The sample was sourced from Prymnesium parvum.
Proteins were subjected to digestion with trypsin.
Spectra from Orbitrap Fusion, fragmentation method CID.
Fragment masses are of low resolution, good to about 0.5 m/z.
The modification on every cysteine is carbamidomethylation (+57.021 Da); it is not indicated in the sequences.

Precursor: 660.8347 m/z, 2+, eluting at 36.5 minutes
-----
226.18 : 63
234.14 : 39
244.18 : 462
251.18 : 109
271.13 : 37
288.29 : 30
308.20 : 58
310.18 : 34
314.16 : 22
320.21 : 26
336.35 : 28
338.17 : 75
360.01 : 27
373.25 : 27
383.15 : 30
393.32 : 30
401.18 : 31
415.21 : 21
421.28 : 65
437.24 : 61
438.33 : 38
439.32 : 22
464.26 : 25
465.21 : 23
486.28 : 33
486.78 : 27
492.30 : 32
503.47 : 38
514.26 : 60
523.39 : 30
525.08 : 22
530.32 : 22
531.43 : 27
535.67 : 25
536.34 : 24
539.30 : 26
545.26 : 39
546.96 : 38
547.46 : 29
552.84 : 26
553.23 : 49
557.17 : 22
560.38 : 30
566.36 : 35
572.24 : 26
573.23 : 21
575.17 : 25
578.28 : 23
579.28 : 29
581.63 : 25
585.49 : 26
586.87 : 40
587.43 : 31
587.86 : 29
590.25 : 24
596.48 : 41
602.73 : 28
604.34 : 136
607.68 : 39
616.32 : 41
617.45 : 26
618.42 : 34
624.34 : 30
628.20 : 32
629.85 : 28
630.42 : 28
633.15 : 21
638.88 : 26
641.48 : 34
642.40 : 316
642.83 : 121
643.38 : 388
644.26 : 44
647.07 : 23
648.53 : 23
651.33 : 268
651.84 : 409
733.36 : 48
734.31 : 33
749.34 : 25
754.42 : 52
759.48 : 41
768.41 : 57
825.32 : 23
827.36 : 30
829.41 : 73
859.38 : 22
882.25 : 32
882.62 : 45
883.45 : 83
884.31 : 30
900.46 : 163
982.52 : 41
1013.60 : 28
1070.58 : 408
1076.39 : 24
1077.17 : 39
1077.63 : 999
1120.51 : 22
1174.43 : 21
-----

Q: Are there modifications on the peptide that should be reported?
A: No.

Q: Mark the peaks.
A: y2 +PK = 244.18, y5 +GHD = 553.23, y7 +FE = 829.41, y8 +A = 900.46, y9 +I = 1013.60, y10 +G = 1070.58, y11++ +H = 604.34, b2 +IH = 251.18, b3 +G = 308.20, b4 +I = 421.28, b5 +A = 492.30, b7 +FE = 768.41, b10 +GHD = 1077.63, y2-H2O = 226.18, y8-NH3 = 883.45, a4 = 393.32, precursor-H2O++ = 651.84, y8-NH3 isotope = 884.31

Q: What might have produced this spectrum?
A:
1. IHGIAFEGHDPK (99%)